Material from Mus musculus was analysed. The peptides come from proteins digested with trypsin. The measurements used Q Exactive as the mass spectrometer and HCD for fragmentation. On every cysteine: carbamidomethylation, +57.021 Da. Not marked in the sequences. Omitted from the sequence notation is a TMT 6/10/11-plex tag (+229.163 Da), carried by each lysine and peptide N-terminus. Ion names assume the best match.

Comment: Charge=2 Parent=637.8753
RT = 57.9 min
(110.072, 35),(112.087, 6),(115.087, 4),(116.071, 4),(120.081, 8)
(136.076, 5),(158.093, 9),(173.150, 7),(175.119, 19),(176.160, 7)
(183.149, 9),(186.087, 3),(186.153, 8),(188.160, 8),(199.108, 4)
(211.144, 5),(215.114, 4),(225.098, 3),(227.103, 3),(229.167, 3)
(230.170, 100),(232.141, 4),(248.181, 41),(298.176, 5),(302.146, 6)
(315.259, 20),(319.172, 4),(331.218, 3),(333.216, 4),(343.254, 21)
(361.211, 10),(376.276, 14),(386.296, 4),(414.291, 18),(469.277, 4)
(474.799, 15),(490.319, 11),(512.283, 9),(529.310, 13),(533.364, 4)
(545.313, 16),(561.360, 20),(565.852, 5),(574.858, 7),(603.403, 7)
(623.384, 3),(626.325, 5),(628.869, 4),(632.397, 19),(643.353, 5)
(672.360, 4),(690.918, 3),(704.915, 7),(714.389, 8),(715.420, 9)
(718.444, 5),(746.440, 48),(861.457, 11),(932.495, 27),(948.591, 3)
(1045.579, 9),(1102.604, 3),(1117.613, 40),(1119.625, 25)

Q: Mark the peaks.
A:
ion	m/z
y1 +R	175.119
y2 +G	232.141
y3 +S	319.172
y5 +PL	529.310
y6 +N	643.353
y7 +A	714.389
y8 +F	861.457
y9 +A	932.495
b1 +L	343.254
b2 +A	414.291
b3 +F	561.360
b4 +A	632.397
b5 +N	746.440
y1-NH3	158.093
y2-NH3	215.114
y3-NH3	302.146
y5-NH3	512.283
y6-NH3	626.325
a1	315.259
a2	386.296
a3	533.364
a5	718.444
parent-H2O++	628.869
internal-PLS	298.176
imm R-NH3	112.087
imm F	120.081
whole tag	230.170

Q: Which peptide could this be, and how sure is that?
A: LAFANPLSGR
Estimated confidence: 0.99

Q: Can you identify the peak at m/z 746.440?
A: The ion at m/z 746.440 is b5, corresponding to the first 5 residues (LAFAN), charge 1+.